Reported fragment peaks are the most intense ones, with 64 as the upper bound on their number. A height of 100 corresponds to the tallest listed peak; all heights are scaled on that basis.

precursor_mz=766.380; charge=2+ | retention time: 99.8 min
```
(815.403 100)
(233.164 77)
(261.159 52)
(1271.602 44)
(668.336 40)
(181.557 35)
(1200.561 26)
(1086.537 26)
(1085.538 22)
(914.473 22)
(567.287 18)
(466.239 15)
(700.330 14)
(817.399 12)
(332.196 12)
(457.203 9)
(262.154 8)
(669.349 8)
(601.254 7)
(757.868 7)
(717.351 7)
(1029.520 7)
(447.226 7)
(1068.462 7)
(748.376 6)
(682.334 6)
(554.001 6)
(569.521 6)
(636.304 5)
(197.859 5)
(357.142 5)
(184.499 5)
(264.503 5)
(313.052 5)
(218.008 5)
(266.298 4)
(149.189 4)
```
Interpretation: FLADGNVFTTGFSR (0.99)
Chemical formula: C70H102N18O21; Backbone bonds with an ion: 9 of 13; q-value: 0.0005; From protein: Coronin-1C (Coro1c, Q9WUM4); Protein positions: 226-239; Stretches of unproven order: F1-L2, G5-N6, G11-F12, S13-R14
Peaks accounted for:
262.154  y2
466.239  y4
567.287  y5
668.336  y6
815.403  y7
914.473  y8
1085.538  y10
1200.561  y11
1271.602  y12
636.304  y12^2
261.159  b2
332.196  b3
447.226  b4
717.351  b7
700.330  b7-NH3
233.164  a2
757.868  parent-NH3^2
1086.537  y10 13C

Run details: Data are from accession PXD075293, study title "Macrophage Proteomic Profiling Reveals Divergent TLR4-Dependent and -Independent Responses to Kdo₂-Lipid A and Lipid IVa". This one is from Mus musculus. Immortalized mouse bone-marrow-derived macrophages were stimulated with hexa-acylated Kdo2-lipid A or tetra-acylated lipid IVa extracellularly, by transfection, or by Pam3CSK4 priming followed by transfection (non-canonical inflammasome stimulation), and profiled by label-free proteomics. These runs are a pilot comparing acyloxyacyl hydrolase (AOAH) knockout and wild-type macrophages under double stimulation with Kdo2-lipid A. Sample details: strain: immortalized bone-marrow-derived macrophages (iBMDM); material: cells; genotype: AOAH knockout; treatment: Pam3CSK4 priming then transfected Kdo2-lipid A (double stimulation); time: 6 h priming then 24 h transfection. Digestion of the proteins employed trypsin. Instrument: LTQ Orbitrap Elite, HCD.